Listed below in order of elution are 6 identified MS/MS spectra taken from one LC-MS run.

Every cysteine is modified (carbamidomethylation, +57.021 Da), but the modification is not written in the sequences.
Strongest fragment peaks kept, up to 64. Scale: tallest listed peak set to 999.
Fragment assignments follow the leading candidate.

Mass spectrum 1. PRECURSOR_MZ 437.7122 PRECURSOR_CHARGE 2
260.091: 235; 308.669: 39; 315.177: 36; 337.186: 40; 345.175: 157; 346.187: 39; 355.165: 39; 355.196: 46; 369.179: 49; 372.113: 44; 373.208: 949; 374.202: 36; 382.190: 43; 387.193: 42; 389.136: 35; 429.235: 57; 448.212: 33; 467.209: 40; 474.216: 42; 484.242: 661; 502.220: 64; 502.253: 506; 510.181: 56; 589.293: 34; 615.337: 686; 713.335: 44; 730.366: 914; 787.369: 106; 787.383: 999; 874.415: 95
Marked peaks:
b3 260.091
b4-18 355.165
y3-18 355.196
y3 373.208
y4-18 484.242
b5 502.220
y4 502.253
y5 615.337
y6-17 713.335
y6 730.366
y7 787.383
p 874.415
Rank 1: SGDIEPEK 99%
Mods: none | Bonds covered: 5 of 7 | Neutral mass: 873.410 Da | Order not fixed by the main ion series: P6-K8

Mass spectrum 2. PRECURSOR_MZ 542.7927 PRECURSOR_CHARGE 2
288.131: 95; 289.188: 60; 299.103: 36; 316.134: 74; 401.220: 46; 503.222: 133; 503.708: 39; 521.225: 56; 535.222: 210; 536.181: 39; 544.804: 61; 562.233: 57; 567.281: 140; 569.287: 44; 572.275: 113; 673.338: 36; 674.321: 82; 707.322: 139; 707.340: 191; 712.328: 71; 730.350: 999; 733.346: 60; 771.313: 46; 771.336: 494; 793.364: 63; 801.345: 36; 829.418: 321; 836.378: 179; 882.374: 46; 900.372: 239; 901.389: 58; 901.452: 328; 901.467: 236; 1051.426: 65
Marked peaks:
y3 401.220
y5 572.275
y6 673.338
y7-18 712.328
y7 730.350
y8 829.418
Rank 1: AIAVGTGNPER 99%
Mods: none | Bonds covered: 5 of 10 | Neutral mass: 1083.571 Da | Order not fixed by the main ion series: A1-A3, G7-N8, P9-R11

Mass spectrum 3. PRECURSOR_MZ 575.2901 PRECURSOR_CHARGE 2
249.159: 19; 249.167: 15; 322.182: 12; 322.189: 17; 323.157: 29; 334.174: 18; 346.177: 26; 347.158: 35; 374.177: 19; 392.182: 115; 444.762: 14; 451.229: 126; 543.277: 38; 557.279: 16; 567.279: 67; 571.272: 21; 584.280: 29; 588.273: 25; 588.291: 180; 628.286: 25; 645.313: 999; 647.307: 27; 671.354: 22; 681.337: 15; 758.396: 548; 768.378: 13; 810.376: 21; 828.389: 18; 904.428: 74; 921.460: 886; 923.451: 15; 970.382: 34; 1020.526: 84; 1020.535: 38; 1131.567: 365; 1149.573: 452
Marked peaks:
y2 322.189
y5^2 323.157
b3 392.182
y3 451.229
y4 588.291
y5-17 628.286
y5 645.313
b6-18 681.337
y6 758.396
b7-18 810.376
b7 828.389
y7-17 904.428
y7 921.460
y8 1020.526
p 1149.573
Rank 1: EVYLGHEFR 99%
Mods: none | Bonds covered: 7 of 8 | Neutral mass: 1148.566 Da | Order not fixed by the main ion series: F8-R9

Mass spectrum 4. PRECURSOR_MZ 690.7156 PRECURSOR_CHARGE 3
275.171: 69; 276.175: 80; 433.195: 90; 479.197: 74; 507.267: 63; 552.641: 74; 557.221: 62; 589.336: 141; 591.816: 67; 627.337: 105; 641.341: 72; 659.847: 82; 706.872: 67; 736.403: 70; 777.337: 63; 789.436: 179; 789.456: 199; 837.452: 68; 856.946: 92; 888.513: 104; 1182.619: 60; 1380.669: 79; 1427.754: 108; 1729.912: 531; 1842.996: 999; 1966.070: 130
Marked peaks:
y3 275.171
y7 589.336
b11^2 591.816
b12^2 641.341
b7-17 736.403
y9 789.456
y18-17^2 856.946
y10 888.513
b11 1182.619
y15-18 1427.754
y18 1729.912
y19 1842.996
Rank 1: NLLGNLQKGDEVVTSGGIAGK 90%
Mods: none | Bonds covered: 6 of 20 | Neutral mass: 2069.125 Da | Order not fixed by the main ion series: N1-L2, G4-E11, V13-T14, S15-I18, A19-K21

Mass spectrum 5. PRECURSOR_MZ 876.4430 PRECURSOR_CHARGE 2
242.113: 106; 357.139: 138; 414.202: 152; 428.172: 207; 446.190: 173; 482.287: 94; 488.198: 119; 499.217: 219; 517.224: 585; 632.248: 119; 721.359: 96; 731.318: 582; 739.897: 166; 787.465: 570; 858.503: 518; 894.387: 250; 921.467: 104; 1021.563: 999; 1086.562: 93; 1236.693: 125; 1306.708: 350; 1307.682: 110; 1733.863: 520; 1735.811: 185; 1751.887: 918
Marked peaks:
b4-18 357.139
b5-18 428.172
b5 446.190
b6-18 499.217
b6 517.224
b7 632.248
b8 731.318
y14^2 739.897
y7 787.465
y8 858.503
b9 894.387
y9 1021.563
y12 1306.708
p 1751.887
Rank 1: SDATAADVYANTQAILK 90%
Mods: none | Bonds covered: 7 of 16 | Neutral mass: 1750.871 Da | Order not fixed by the main ion series: S1-A3, T4-A5, N11-K17

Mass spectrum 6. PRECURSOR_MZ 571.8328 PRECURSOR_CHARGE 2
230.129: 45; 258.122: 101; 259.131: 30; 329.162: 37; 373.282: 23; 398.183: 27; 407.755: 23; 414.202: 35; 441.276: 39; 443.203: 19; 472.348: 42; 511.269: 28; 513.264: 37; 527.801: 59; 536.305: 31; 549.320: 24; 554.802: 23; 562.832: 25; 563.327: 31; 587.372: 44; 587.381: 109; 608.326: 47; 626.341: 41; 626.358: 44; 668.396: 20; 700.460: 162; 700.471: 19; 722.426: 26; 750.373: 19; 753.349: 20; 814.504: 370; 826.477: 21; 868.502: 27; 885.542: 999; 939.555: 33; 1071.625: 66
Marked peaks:
a2 230.129
b2 258.122
b3 329.162
y3 373.282
y7^2 407.755
b4 443.203
y4 472.348
y9-17^2 527.801
y9^2 536.305
p-18^2 562.832
p-17^2 563.327
y5 587.372
y6 700.460
b7-17 753.349
y7 814.504
y8-17 868.502
y8 885.542
y9 1071.625
Rank 1: AWANIDVLLK 99%
Mods: none | Bonds covered: 7 of 9 | Neutral mass: 1141.651 Da | Order not fixed by the main ion series: L8-K10

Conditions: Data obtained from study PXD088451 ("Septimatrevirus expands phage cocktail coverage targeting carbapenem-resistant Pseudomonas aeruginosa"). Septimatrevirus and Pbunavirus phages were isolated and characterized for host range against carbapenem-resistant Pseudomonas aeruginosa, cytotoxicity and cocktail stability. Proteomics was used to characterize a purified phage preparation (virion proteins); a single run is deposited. Protein digestion was performed with trypsin. Instrument used: timsTOF HT.